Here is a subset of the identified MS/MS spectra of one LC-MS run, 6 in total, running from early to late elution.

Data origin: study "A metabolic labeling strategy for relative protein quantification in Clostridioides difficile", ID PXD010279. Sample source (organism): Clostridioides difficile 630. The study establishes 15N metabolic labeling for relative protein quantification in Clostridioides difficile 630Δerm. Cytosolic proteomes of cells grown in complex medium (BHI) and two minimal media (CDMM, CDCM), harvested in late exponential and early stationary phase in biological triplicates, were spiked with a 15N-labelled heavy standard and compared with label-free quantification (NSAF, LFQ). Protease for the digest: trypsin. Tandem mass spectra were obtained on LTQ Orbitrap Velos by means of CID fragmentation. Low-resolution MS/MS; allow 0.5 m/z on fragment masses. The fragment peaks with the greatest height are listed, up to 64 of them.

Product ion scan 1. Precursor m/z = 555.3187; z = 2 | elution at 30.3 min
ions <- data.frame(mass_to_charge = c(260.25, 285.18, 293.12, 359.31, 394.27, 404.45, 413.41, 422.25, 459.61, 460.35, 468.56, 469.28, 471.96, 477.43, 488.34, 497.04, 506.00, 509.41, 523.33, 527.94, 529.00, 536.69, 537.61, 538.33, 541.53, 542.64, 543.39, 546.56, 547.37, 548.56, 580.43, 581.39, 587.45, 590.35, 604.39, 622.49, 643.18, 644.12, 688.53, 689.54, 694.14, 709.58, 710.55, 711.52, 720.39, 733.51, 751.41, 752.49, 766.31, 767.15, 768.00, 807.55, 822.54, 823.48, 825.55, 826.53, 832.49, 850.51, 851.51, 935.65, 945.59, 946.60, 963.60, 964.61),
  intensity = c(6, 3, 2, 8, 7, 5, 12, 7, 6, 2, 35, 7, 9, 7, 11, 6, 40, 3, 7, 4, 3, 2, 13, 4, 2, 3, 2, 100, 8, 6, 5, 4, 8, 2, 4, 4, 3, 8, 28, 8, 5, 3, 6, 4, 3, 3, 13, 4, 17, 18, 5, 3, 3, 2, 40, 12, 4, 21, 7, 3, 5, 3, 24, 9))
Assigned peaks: 260.25 -> y2, 359.31 -> y3, 488.34 -> y4, 587.45 -> y5, 688.53 -> y6, 825.55 -> y7, 413.41 -> y7^2+, 506.00 -> y9^2+, 285.18 -> b3, 422.25 -> b4, 523.33 -> b5, 622.49 -> b6, 751.41 -> b7, 850.51 -> b8, 963.60 -> b9, 807.55 -> y7-H2O, 468.56 -> y8-H2O^2+, 604.39 -> b6-H2O, 733.51 -> b7-H2O, 832.49 -> b8-H2O, 945.59 -> b9-H2O, 394.27 -> a4, 822.54 -> a8, 546.56 -> p-H2O^2+, 689.54 -> y6 M+1, 752.49 -> b7 M+1, 826.53 -> y7 M+1, 851.51 -> b8 M+1, 964.61 -> b9 M+1
Proposed sequence: VGQHTVEVLK (confidence 99%)
Modifications: none

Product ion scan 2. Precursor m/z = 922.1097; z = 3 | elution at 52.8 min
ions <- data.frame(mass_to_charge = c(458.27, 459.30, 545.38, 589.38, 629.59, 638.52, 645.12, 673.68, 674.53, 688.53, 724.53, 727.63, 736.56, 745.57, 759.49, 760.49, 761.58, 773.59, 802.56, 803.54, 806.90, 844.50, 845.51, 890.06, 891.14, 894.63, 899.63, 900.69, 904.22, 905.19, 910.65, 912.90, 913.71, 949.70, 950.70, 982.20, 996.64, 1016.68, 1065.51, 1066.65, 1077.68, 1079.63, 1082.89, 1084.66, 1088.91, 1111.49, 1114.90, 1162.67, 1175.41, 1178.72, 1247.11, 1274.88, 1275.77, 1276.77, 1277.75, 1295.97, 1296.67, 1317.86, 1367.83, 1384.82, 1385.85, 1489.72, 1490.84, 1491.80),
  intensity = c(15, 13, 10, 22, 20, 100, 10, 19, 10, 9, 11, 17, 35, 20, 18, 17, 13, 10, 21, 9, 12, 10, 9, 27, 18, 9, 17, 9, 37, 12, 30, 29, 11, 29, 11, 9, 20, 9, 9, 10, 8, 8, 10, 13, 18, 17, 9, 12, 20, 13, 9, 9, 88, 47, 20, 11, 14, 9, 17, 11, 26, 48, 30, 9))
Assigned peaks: 589.38 -> y5, 688.53 -> y6, 802.56 -> y7, 949.70 -> y8, 1077.68 -> y9, 1178.72 -> y10, 1275.77 -> y11, 638.52 -> y11^2+, 724.53 -> y13^2+, 904.22 -> y16^2+, 996.64 -> y18^2+, 1175.41 -> y22^2+, 1274.88 -> y24^2+, 1489.72 -> b15, 745.57 -> b15^2+, 844.50 -> b17^2+, 982.20 -> b19^2+, 1088.91 -> b21^2+, 1295.97 -> b25^2+, 736.56 -> b15-H2O^2+, 899.63 -> b18-H2O^2+, 1079.63 -> b21-H2O^2+, 803.54 -> y7 M+1, 950.70 -> y8 M+1, 1276.77 -> y11 M+1, 1490.84 -> b15 M+1
Proposed sequence: SEAQGATKPSNMDTAPTQFNVTDVVR (confidence 99%)
Modifications: none

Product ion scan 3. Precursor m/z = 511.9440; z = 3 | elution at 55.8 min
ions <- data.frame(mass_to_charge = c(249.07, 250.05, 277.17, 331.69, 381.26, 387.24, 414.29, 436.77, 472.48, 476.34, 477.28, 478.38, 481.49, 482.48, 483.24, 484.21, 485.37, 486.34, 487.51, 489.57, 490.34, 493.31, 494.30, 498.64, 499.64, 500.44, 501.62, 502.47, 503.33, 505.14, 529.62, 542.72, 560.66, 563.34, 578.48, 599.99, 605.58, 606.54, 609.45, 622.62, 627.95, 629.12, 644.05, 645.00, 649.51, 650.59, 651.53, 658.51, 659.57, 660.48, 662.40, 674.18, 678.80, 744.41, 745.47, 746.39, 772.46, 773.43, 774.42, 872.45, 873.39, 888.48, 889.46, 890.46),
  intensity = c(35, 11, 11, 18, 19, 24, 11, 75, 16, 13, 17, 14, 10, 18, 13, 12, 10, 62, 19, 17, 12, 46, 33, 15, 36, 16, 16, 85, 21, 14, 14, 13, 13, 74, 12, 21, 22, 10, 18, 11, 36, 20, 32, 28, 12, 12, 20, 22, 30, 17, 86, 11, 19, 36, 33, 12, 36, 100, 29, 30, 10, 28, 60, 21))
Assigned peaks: 476.34 -> y4, 563.34 -> y5, 662.40 -> y6, 381.26 -> y7^2+, 414.29 -> b4, 773.43 -> b7, 387.24 -> b7^2+, 872.45 -> b8, 436.77 -> b8^2+, 486.34 -> b9^2+, 493.31 -> b5-H2O, 774.42 -> b7 M+1, 873.39 -> b8 M+1
Proposed sequence: VKGEPFDVVSETVK (confidence 99%)
Modifications: none

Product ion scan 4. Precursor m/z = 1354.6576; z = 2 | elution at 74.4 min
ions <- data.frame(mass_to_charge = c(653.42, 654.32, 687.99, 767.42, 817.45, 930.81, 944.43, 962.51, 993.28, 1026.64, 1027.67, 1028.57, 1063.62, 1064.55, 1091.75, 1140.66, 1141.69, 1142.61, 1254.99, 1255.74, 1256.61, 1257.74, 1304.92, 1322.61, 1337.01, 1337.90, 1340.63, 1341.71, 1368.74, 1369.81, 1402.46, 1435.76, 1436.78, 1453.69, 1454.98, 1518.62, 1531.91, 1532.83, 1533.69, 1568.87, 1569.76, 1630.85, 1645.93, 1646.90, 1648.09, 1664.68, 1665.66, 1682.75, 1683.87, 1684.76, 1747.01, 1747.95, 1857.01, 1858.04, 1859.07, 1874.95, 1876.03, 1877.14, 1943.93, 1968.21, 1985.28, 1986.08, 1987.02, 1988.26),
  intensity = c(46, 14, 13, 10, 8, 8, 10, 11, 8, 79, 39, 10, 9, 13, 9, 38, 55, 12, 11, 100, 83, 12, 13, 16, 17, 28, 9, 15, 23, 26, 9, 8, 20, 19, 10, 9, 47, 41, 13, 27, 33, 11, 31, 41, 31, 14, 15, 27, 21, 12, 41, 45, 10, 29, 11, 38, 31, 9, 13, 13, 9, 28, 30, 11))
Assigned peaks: 653.42 -> y5, 1026.64 -> y8, 1140.66 -> y9, 1255.74 -> y10, 1368.74 -> y11, 1531.91 -> y12, 1645.93 -> y13, 1747.01 -> y14, 1874.95 -> y15, 962.51 -> b9, 1063.62 -> b10, 1340.63 -> b12, 1453.69 -> b13, 1568.87 -> b14, 1682.75 -> b15, 1857.01 -> y15-H2O, 1858.04 -> y15-NH3, 1986.08 -> y16-NH3, 817.45 -> b8-NH3, 944.43 -> b9-H2O, 1322.61 -> b12-H2O, 1435.76 -> b13-H2O, 1436.78 -> b13-NH3, 654.32 -> y5 M+1, 1027.67 -> y8 M+1, 1256.61 -> y10 M+1, 1532.83 -> y12 M+1, 1683.87 -> b15 M+1, 1747.95 -> y14 M+1, 1859.07 -> y15-NH3 M+1, 1876.03 -> y15 M+1, 1987.02 -> y16-NH3 M+1
Proposed sequence: GYDGISIQQTNYIDNPYIYETLK (confidence 90%)
Modifications: none

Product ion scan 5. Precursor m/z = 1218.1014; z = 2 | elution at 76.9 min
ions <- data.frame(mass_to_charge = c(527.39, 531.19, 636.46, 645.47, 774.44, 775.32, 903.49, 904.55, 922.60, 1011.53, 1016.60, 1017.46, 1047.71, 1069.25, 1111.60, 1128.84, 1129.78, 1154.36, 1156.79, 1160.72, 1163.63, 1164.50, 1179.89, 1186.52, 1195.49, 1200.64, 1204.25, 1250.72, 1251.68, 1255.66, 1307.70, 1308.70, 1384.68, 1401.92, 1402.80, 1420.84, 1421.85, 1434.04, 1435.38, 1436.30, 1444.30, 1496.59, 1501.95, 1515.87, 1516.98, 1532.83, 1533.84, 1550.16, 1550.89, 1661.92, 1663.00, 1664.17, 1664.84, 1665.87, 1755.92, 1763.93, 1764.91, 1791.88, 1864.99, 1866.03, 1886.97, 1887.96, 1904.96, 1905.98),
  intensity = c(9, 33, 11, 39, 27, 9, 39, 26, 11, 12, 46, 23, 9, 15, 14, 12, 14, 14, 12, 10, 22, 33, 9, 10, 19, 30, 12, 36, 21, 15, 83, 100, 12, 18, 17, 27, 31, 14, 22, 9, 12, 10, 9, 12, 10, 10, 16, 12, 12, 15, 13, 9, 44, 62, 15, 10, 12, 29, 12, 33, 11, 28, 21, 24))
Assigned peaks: 531.19 -> y5, 645.47 -> y6, 774.44 -> y7, 903.49 -> y8, 1016.60 -> y9, 1163.63 -> y10, 1250.72 -> y11, 1307.70 -> y12, 1420.84 -> y13, 1664.84 -> y15, 1763.93 -> y16, 1864.99 -> y17, 1532.83 -> b15, 1661.92 -> b16, 1904.96 -> b18, 1886.97 -> b18-H2O, 1887.96 -> b18-NH3, 775.32 -> y7 M+1, 904.55 -> y8 M+1, 1017.46 -> y9 M+1, 1251.68 -> y11 M+1, 1663.00 -> b16 M+1, 1764.91 -> y16 M+1, 1905.98 -> b18 M+1
Proposed sequence: GIVDSVTVDELGSFLEENPSTAR (confidence 99%)
Modifications: none

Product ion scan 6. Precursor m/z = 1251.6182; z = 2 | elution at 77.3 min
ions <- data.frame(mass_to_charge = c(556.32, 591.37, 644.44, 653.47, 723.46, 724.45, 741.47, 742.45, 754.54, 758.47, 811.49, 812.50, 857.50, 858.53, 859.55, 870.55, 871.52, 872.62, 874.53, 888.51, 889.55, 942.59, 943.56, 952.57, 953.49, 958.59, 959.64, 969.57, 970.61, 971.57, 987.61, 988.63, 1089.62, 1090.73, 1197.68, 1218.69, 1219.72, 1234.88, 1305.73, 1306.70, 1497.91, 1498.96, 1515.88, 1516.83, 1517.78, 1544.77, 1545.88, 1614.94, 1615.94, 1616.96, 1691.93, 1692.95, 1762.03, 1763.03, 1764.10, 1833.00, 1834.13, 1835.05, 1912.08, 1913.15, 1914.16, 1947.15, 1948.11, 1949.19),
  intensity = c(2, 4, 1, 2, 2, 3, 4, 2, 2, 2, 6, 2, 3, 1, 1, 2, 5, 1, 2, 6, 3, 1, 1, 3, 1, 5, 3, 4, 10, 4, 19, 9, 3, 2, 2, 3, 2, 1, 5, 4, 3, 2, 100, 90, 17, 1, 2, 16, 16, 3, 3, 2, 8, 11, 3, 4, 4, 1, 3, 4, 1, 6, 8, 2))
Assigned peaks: 591.37 -> y5, 754.54 -> y6, 811.49 -> y7, 958.59 -> y8, 1089.62 -> y9, 1218.69 -> y10, 1305.73 -> y11, 1515.88 -> y13, 758.47 -> y13^2+, 1614.94 -> y14, 1762.03 -> y15, 1833.00 -> y16, 1947.15 -> y17, 741.47 -> b8, 888.51 -> b9, 987.61 -> b10, 1691.93 -> b16, 1912.08 -> b18, 1497.91 -> y13-H2O, 653.47 -> b7-NH3, 723.46 -> b8-H2O, 724.45 -> b8-NH3, 870.55 -> b9-H2O, 871.52 -> b9-NH3, 969.57 -> b10-H2O, 970.61 -> b10-NH3, 742.45 -> b8 M+1, 812.50 -> y7 M+1, 872.62 -> b9-NH3 M+1, 889.55 -> b9 M+1, 971.57 -> b10-NH3 M+1, 988.63 -> b10 M+1, 1090.73 -> y9 M+1, 1219.72 -> y10 M+1, 1306.70 -> y11 M+1, 1498.96 -> y13-H2O M+1, 1516.83 -> y13 M+1, 1615.94 -> y14 M+1, 1692.95 -> b16 M+1, 1763.03 -> y15 M+1, 1834.13 -> y16 M+1, 1913.15 -> b18 M+1, 1948.11 -> y17 M+1
Proposed sequence: SGAQVINAFVPLSEMFGYSTDLR (confidence 99%)
Modifications: none